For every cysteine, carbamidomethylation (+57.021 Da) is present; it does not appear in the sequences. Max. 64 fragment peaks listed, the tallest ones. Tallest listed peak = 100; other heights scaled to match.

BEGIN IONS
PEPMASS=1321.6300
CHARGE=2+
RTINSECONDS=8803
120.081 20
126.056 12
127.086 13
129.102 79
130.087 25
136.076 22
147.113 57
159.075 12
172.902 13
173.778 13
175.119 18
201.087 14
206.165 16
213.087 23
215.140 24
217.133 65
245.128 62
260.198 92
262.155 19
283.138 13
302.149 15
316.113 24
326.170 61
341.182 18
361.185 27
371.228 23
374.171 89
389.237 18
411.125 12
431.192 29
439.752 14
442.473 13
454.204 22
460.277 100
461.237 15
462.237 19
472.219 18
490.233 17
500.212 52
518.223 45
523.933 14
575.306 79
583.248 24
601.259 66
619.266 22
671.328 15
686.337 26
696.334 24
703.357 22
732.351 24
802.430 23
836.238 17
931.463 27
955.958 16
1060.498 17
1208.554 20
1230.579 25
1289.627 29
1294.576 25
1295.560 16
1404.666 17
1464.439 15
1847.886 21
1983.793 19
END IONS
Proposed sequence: ITSGPFEPDLYKSEM(+15.99)EVQDAELK [secure]
PTMs: oxidation on M15; Elemental formula: C116H180N26O42S; Explained intensity: 56%; Source protein: Proliferation-associated protein 2G4 (PA2G4, Q9UQ80); Position in protein: 333-355; Protein's organism: Homo sapiens; Precursor neutral mass: 2641.245 Da; Residues the ladder does not order: I1-T2, S3-E7, P8-K12, S13-M15
Peak assignments: 120.08: F immonium, 129.10: y1-H2O+, 130.09: y1-NH3+, 136.08: Y immonium, 147.11: y1+, 215.14: b2+, 260.20: y2+, 302.15: int. GPF, 316.11: int. DAE, 326.17: int. PDL, 341.18: b4-H2O+, 371.23: y3-H2O+, 374.17: int. PFE, 389.24: y3+, 431.19: int. GPFE, 460.28: y4+, 575.31: y5+, 686.34: y6-NH3+, 703.36: y6+, 732.35: b7+, 802.43: y7+, 931.46: y8+, 955.96: y16++, 1060.50: y9-H2O+, 1230.58: y11-CH4SO+, 1289.63: prec-CH4SO++, 1294.58: y11+, 1404.67: y12-H2O+

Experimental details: Organism(s): Homo sapiens. Proteome profiling of primary human endothelial cells and fibroblasts stimulated with interleukin 1-beta, fractionated into secreted, cytoplasmic and nuclear proteins, to define cell type-specific inflammatory signatures. This dataset holds only the nuclear protein fraction of untreated (control) human umbilical vein endothelial cells. Sample details: strain: primary human umbilical vein endothelial cells (HUVEC); material: cells; extract: nuclear protein fraction; treatment: untreated control; method: Q Exactive, data-dependent label-free. The enzyme used for digestion was trypsin. Fragmentation | HCD.